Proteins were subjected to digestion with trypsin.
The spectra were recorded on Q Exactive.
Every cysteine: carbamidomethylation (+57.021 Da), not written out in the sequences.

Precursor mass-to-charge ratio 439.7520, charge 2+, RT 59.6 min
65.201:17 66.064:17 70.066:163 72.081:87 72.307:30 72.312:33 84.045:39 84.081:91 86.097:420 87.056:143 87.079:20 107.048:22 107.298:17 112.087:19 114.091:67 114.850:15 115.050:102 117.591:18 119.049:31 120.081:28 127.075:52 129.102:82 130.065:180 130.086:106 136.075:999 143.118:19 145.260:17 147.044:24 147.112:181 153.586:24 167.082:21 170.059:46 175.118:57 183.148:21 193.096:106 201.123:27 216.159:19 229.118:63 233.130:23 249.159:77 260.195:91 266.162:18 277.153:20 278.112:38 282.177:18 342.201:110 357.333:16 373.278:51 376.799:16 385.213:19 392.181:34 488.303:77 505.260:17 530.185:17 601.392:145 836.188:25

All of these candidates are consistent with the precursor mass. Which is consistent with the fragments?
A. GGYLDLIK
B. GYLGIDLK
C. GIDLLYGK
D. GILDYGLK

A
For the b and y ions, the match counts are 7 for A, 3 for B, 1 for C and 2 for D.

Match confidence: near certain, 99%
Identified fragments: 84.081 -> K-NH3 immonium, 86.097 -> L/I immonium, 87.056 -> a2, 115.050 -> b2, 129.102 -> y1-H2O, 130.086 -> y1-NH3, 136.075 -> Y immonium, 147.112 -> y1, 201.123 -> internal-LD-CO, 229.118 -> internal-LD, 249.159 -> internal-YL-CO, 260.195 -> y2, 277.153 -> internal-YL, 278.112 -> b3, 342.201 -> internal-LDL, 373.278 -> y3, 392.181 -> internal-YLD, 488.303 -> y4, 505.260 -> internal-YLDL, 601.392 -> y5